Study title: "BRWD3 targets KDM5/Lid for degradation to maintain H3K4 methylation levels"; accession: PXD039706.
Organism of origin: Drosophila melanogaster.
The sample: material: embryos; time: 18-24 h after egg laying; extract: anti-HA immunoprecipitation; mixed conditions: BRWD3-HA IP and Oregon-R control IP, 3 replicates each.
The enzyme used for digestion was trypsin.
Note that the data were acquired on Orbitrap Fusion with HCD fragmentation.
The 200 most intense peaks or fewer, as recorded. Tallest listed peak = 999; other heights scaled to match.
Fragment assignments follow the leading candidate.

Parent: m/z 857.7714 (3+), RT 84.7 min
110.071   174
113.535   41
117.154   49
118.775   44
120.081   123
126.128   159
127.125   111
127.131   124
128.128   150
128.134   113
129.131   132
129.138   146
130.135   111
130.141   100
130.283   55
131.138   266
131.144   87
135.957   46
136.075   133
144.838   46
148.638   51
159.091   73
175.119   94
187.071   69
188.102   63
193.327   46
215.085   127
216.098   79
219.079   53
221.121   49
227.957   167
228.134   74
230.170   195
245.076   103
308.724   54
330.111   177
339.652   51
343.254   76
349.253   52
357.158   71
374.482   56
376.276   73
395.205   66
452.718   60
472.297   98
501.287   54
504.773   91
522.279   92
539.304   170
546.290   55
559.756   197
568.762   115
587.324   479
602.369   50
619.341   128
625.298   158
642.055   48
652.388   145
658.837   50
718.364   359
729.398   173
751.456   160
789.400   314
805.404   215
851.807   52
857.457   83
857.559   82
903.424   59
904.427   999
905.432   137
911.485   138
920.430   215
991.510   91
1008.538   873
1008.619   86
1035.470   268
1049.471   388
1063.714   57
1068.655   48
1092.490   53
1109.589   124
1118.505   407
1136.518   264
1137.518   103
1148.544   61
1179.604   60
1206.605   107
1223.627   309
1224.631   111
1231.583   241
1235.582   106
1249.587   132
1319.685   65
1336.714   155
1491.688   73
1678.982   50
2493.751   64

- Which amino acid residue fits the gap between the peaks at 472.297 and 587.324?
  Delta = 115.027; match: aspartate (D) (residue mass 115.027).

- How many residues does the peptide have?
  Length: 20 residues.

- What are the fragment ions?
  175.119 -> y1+ | 539.304 -> y4+ | 652.388 -> y5+ | 751.456 -> y6+ | 911.485 -> y7+ | 1008.538 -> y8+ | 504.773 -> y8++ | 1109.589 -> y9+ | 1223.627 -> y10+ | 1336.714 -> y11+ | 343.254 -> b1+ | 472.297 -> b2+ | 587.324 -> b3+ | 718.364 -> b4+ | 789.400 -> b5+ | 904.427 -> b6+ | 1035.470 -> b7+ | 1136.518 -> b8+ | 1235.582 -> b9+ | 522.279 -> y4-NH3+ | 991.510 -> y8-NH3+ | 546.290 -> y9-H2O++ | 1206.605 -> y10-NH3+ | 1319.685 -> y11-NH3+ | 1118.505 -> b8-H2O+ | 187.071 -> int(AD) | 188.102 -> int(NT-CO) | 216.098 -> int(NT) | 228.134 -> int(LN) | 245.076 -> int(ED) | 357.158 -> int(PC[+57.0215]V) | 110.071 -> imm(H) | 230.170 -> intact tag | 126.128 -> reporter | 127.125 -> reporter | 127.131 -> reporter | 128.128 -> reporter | 128.134 -> reporter | 129.131 -> reporter | 129.138 -> reporter | 130.135 -> reporter | 130.141 -> reporter | 131.138 -> reporter | 131.144 -> reporter | 905.432 -> b6+ isotope | 1137.518 -> b8+ isotope | 1224.631 -> y10+ isotope

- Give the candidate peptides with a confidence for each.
  [+229.1629]-IEDMADMTVLNTPC[+57.0215]VLHNLR (very strong)

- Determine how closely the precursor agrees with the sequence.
  The expected m/z is 857.7692, making the error +2.6 ppm.